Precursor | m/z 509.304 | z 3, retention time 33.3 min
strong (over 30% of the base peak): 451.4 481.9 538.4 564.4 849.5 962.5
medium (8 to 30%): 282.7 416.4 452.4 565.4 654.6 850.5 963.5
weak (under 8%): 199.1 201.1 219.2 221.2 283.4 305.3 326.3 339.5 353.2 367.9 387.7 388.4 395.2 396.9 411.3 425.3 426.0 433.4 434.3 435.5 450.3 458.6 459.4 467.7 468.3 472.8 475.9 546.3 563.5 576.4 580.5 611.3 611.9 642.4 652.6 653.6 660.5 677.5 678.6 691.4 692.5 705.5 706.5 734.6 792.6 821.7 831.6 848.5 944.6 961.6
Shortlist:
1. [iTRAQ8plex]-EAAESGIIK[iTRAQ8plex]: 99%
Mods: an iTRAQ 8-plex tag on the N-terminus and an iTRAQ 8-plex tag on K9
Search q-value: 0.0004
Source protein: Protein MON2 homolog (Mon2, D3ZCG3)
Protein positions: 37-45
Fragment ions: 451.4 -> y1+ | 564.4 -> y2+ | 481.9 -> b7++ | 849.5 -> b6+ | 538.4 -> b8++ | 962.5 -> b7+ | 416.4 -> b6-H2O++ | 282.7 -> y2++ | 565.4 -> y2+ 13C | 850.5 -> b6+ 13C | 963.5 -> b7+ 13C | 452.4 -> y1+ 13C | 425.3 -> b6++ | 705.5 -> b4+ | 677.5 -> y3+ | 576.4 -> b3+ | 339.5 -> y3++ | 792.6 -> b5+ | 734.6 -> y4+ | 387.7 -> b5-H2O++ | 831.6 -> b6-H2O+ | 706.5 -> b4+ 13C | 678.6 -> y3+ 13C

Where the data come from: Source species: Rattus rattus. The sample: material: INS-1E insulinoma cells; strain: INS-1E. Digestion protease: trypsin. The instrument in this experiment was LTQ Orbitrap Velos; ions were fragmented by CID. Fragment m/z values are accurate only to about 0.5.